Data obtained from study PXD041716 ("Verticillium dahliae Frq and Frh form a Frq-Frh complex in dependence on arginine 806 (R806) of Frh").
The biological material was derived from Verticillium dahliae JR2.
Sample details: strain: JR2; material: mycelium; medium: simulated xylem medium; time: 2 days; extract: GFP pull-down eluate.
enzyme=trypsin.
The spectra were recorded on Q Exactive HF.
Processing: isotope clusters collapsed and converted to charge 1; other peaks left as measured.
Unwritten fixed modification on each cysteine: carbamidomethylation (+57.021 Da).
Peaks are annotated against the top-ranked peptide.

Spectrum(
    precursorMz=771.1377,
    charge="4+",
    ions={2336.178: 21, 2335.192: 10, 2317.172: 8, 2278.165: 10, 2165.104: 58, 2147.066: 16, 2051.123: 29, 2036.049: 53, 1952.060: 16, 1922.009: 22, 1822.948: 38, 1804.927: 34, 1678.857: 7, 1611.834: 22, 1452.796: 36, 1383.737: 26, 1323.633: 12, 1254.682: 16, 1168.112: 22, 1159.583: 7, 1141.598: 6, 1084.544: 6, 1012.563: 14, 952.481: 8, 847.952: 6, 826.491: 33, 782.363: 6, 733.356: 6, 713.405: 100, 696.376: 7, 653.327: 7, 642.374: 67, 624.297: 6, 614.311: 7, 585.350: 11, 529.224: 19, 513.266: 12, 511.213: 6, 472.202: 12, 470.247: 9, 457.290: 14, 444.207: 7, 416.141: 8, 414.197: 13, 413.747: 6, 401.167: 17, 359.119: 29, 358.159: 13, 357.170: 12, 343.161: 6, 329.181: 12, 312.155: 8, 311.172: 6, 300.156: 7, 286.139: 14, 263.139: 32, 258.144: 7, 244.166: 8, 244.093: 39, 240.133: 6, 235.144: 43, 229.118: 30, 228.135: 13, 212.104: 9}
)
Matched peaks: none made
Peptide call: unassigned